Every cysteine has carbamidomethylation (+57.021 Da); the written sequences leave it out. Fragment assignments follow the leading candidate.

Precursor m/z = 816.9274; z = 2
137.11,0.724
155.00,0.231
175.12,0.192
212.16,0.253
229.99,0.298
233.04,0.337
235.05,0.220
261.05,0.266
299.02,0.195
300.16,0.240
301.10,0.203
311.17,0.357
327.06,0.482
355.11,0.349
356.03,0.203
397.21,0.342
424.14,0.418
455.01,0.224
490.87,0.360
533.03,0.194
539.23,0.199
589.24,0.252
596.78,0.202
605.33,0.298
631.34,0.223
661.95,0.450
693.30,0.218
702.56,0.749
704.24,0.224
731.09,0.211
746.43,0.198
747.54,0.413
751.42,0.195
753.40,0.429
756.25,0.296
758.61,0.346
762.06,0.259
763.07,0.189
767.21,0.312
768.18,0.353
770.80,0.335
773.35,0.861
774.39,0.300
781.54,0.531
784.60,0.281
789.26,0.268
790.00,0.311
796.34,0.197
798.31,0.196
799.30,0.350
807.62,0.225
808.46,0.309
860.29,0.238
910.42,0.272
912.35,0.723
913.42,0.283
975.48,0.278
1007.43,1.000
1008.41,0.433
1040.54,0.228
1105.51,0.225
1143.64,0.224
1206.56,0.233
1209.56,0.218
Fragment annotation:
y1	155.00
y2	212.16
y3	311.17
y4	424.14
y5	539.23
y7	773.35
y8	910.42
y9	1007.43
y10	1143.64
y12++	702.56
b2	229.99
b3	327.06
b7	860.29
b10	1209.56
b10++	605.33
b11++	661.95
y1-H2O	137.11
a3	299.02
y7 M+1	774.39
y9 M+1	1008.41
Candidates, best first:
* NDPYK[Label:13C(6)15N(2)]PHPHDLVGK[Label:13C(6)15N(2)] - confident
Monoisotopic mass: 1631.8391 Da | Precursor mass error: +0.7 ppm | Share of listed intensity explained: 40% | Measured neutral mass: 1631.840 Da | Residues the ladder does not order: N1-D2, P8-H9

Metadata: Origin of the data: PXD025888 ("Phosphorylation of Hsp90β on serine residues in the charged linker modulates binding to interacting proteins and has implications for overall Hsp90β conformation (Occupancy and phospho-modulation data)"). Taxon: Homo sapiens. Acquisition was done on Orbitrap Fusion. Fragment tolerance: 0.5 m/z.